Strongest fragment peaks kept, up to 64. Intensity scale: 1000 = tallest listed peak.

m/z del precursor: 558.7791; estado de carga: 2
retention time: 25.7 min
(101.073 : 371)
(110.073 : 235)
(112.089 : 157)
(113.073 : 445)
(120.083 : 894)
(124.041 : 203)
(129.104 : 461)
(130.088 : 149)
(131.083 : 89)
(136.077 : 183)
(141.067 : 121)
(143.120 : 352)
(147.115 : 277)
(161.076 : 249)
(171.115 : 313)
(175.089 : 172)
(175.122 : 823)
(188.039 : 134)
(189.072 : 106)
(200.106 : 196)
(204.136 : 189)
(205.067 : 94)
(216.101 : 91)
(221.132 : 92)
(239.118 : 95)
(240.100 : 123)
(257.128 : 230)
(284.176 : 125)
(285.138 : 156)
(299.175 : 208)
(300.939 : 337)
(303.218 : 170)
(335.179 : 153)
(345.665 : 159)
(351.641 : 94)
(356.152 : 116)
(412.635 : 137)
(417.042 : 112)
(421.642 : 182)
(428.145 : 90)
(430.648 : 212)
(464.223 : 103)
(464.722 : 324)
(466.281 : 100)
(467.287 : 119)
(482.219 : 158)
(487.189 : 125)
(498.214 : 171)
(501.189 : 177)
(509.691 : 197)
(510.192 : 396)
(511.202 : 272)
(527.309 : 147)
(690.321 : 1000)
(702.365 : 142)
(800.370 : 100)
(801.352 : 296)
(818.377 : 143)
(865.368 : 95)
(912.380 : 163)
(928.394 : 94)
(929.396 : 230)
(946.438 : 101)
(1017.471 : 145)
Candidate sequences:
1) VAQQPEEMGK	very high
Theoretical neutral mass: 1115.5281 Da
Mass error: +13.9 ppm
Share of listed intensity explained: 37%
Cleavages seen: 8 of 9
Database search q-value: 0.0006
From protein: D-ribose ABC transporter substrate-binding protein (RAK27_09695, A0AAW9K6B9)
Location: 258-267
Ions assigned:
(101.073 : 371) [imm(Q)]
(110.073 : 235) [n/a]
(112.089 : 157) [n/a]
(113.073 : 445) [n/a]
(120.083 : 894) [n/a]
(124.041 : 203) [n/a]
(129.104 : 461) [y1-H2O]
(130.088 : 149) [y1-NH3]
(131.083 : 89) [n/a]
(136.077 : 183) [n/a]
(141.067 : 121) [n/a]
(143.120 : 352) [a2]
(147.115 : 277) [y1]
(161.076 : 249) [n/a]
(171.115 : 313) [b2]
(175.089 : 172) [n/a]
(175.122 : 823) [n/a]
(188.039 : 134) [n/a]
(189.072 : 106) [n/a]
(200.106 : 196) [n/a]
(204.136 : 189) [y2]
(205.067 : 94) [n/a]
(216.101 : 91) [n/a]
(221.132 : 92) [n/a]
(239.118 : 95) [n/a]
(240.100 : 123) [n/a]
(257.128 : 230) [n/a]
(284.176 : 125) [n/a]
(285.138 : 156) [n/a]
(299.175 : 208) [b3]
(300.939 : 337) [n/a]
(303.218 : 170) [n/a]
(335.179 : 153) [y3]
(345.665 : 159) [y6++]
(351.641 : 94) [n/a]
(356.152 : 116) [int(PEE)]
(412.635 : 137) [n/a]
(417.042 : 112) [n/a]
(421.642 : 182) [n/a]
(428.145 : 90) [n/a]
(430.648 : 212) [n/a]
(464.223 : 103) [y4]
(464.722 : 324) [y8-H2O++]
(466.281 : 100) [n/a]
(467.287 : 119) [n/a]
(482.219 : 158) [n/a]
(487.189 : 125) [int(PEEM)]
(498.214 : 171) [n/a]
(501.189 : 177) [n/a]
(509.691 : 197) [n/a]
(510.192 : 396) [n/a]
(511.202 : 272) [n/a]
(527.309 : 147) [n/a]
(690.321 : 1000) [y6]
(702.365 : 142) [n/a]
(800.370 : 100) [y7-H2O]
(801.352 : 296) [y7-NH3]
(818.377 : 143) [y7]
(865.368 : 95) [n/a]
(912.380 : 163) [n/a]
(928.394 : 94) [n/a]
(929.396 : 230) [n/a]
(946.438 : 101) [y8]
(1017.471 : 145) [y9]

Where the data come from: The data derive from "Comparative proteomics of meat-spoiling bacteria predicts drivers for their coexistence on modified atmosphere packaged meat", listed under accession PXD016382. Experimental condition: material: bacterial cells; medium: meat simulation medium; time: exponential growth phase. The proteins had been digested by trypsin. Measured on Q Exactive HF-X (HCD).